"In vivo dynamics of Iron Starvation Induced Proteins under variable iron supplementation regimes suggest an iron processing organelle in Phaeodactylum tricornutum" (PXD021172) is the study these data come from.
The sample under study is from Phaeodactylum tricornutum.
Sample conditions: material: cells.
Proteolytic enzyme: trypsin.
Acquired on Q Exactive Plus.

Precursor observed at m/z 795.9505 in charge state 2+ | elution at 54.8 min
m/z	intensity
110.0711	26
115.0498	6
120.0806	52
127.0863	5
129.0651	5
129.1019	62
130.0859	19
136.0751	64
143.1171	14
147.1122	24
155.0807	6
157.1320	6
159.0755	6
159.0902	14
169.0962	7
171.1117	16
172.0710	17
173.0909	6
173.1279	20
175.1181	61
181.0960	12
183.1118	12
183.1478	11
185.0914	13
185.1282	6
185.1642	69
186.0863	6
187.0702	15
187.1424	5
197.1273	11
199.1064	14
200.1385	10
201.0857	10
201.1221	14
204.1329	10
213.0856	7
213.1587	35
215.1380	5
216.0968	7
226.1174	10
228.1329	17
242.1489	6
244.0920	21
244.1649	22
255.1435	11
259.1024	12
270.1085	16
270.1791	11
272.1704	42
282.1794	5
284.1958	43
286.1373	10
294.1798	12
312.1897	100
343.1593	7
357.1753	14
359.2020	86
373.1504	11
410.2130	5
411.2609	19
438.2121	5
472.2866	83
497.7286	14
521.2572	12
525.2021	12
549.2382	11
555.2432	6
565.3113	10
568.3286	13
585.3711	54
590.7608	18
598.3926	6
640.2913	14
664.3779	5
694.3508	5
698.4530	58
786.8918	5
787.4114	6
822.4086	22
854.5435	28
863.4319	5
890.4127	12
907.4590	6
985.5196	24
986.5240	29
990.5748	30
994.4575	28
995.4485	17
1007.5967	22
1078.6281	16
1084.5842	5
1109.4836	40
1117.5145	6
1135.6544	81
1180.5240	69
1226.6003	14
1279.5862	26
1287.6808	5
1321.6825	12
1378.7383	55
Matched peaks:
ion	m/z
y3	359.2020
y4	472.2866
y11	1135.6544
a2	185.1642
y1	175.1181
y6	698.4530
y14	1378.7383
y5	585.3711
y2	272.1704
b2	213.1587
y9-NH3	990.5748
y8	854.5435
imm. H	110.0711
y9	1007.5967
int GGE	244.0920
int ILSP	411.2609
int LGG	228.1329
y10	1078.6281
int LGGE	357.1753
y11++	568.3286
b3	270.1791
y2-NH3	255.1435
Top hit: VLGGEGAH(ox)GVLILSPR (strong)
Modifications: oxidation on H8; Formula: C70H119N21O21; Calculated mass: 1589.8889 Da; Mass error: -1.6 ppm; Share of listed intensity explained: 41%; Bonds covered: 12 of 15; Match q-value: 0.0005; Organism: Phaeodactylum tricornutum; Neutral mass: 1589.886 Da; Order not fixed by the main ion series: V1-L2, G4-E5, G9-V10